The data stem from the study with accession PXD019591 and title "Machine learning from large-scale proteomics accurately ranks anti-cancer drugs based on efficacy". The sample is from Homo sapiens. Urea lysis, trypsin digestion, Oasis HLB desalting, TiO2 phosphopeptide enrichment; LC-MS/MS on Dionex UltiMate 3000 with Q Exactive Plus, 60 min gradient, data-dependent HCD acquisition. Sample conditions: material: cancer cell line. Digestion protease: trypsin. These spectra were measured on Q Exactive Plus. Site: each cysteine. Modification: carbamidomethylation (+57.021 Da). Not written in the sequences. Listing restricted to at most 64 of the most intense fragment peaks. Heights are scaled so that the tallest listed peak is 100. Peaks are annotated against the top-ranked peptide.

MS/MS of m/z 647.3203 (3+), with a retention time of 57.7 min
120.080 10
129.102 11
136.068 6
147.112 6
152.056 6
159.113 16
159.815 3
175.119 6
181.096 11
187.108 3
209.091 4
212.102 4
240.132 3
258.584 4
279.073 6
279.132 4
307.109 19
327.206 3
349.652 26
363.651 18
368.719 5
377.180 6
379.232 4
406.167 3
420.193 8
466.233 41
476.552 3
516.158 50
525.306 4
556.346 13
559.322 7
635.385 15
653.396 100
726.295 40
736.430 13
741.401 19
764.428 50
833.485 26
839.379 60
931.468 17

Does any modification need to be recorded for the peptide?
Yep: phosphorylation on S2 and phosphorylation on T11.

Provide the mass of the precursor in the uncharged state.
1938.939 Da = 3 × (m/z − 1.00728).

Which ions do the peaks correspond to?
* 147.112 = y1
* 556.346 = y5
* 653.396 = y6
* 327.206 = y6 2+
* 931.468 = y8
* 466.233 = y8 2+
* 516.158 = b4
* 258.584 = b4 2+
* 307.109 = b5 2+
* 726.295 = b6
* 363.651 = b6 2+
* 839.379 = b7
* 420.193 = b7 2+
* 129.102 = y1-H2O
* 736.430 = y7-H3PO4
* 368.719 = y7-H3PO4 2+
* 833.485 = y8-H3PO4
* 741.401 = b7-H3PO4
* 212.102 = int. PN
* 279.073 = int. PT[Phospho]
* 379.232 = int. PPAL

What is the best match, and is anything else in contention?
- HS[Phospho]PNPLLVAPT[Phospho]PPALQK (99%)

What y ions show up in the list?
y1, y5, y6 and y8.

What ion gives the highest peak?
m/z 653.396 = y6; the last 6 residues (PPALQK), charge 1+.